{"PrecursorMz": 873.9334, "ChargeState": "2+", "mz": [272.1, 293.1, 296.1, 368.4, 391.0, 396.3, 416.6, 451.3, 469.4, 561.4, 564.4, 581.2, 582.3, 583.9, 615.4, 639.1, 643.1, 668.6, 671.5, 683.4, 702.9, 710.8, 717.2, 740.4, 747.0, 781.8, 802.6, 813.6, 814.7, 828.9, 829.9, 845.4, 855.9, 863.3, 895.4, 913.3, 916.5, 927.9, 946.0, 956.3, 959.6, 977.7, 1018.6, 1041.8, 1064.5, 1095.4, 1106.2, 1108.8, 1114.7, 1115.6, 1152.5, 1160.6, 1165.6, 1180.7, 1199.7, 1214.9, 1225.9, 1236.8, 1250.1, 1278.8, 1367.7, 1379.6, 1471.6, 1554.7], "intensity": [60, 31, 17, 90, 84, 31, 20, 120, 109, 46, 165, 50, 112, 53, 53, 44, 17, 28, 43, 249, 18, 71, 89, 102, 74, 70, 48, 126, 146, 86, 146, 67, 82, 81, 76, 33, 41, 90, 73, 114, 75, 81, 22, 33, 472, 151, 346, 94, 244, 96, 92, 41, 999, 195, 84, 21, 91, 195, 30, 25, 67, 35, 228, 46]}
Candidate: [Delta:H(2)C(2)]-VELTITPDFQWDEK
Confidence: probable
Modifications: an acetaldehyde adduct on the N-terminus
Monoisotopic mass: 1745.8512 Da
Intensity explained: 44%
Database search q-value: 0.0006
Protein match: U5 small nuclear ribonucleoprotein 200 kDa helicase (SNRNP200, O75643)
Protein positions: 1200-1213
Organism: Homo sapiens
Order not shown by the fragments: V1-E2, P7-D8, F9-W11, E13-K14
Fragment ions:
1165.6  y9
1064.5  y8
683.4  b6
1471.6  b12
564.4  b5-H2O
451.3  b4-H2O
582.3  b5
469.4  b4
1152.5  b10-H2O
368.4  b3
391.0  y3
895.4  b8
747.0  y12++
802.6  y13-H2O++
1379.6  y11
1278.8  y10

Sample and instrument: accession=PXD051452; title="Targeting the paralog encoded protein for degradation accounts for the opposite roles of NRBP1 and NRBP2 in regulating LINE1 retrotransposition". Species of origin: Homo sapiens. Experimental condition: strain: MCF-7; material: cells; extract: immunoprecipitate, in-gel trypsin digest. The peptides result from digestion with trypsin. The fragment scans are low resolution (about ±0.5 m/z).